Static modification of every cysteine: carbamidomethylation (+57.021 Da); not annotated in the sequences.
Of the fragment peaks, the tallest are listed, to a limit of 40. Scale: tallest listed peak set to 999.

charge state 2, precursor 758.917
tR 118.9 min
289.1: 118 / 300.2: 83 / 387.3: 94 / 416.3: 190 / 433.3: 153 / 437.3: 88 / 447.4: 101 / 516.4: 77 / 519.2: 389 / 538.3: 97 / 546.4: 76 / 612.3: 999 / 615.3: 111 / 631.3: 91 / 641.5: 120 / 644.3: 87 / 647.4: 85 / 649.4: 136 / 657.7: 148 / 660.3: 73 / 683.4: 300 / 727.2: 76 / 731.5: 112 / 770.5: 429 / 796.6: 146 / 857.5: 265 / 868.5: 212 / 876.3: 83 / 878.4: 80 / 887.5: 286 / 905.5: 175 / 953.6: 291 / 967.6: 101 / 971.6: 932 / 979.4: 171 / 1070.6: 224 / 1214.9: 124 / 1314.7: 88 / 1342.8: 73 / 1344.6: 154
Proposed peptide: LDAFVNSSAPVLQR
Certainty: confident
Molecular formula: C67H109N19O21; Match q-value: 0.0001
Fragment matches: y3 at 416.3 | y5 at 612.3 | y6 at 683.4 | y7 at 770.5 | y8 at 857.5 | y9 at 971.6 | y10 at 1070.6 | b3 at 300.2 | b4 at 447.4 | b5 at 546.4 | b6 at 660.3 | b9 at 905.5 | b12 at 1214.9 | b13 at 1342.8 | y9-H2O at 953.6 | b9-H2O at 887.5

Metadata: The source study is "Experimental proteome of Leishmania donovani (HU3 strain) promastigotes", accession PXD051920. The sample under study is from Leishmania donovani. Sample conditions: strain: HU3; material: promastigote cells; time: mid-logarithmic growth phase; medium: RPMI with 10% fetal bovine serum and hemin. The proteins had been digested by trypsin. Acquired on LTQ Orbitrap Velos. Fragments were measured at unit resolution, so match them within 0.5 m/z.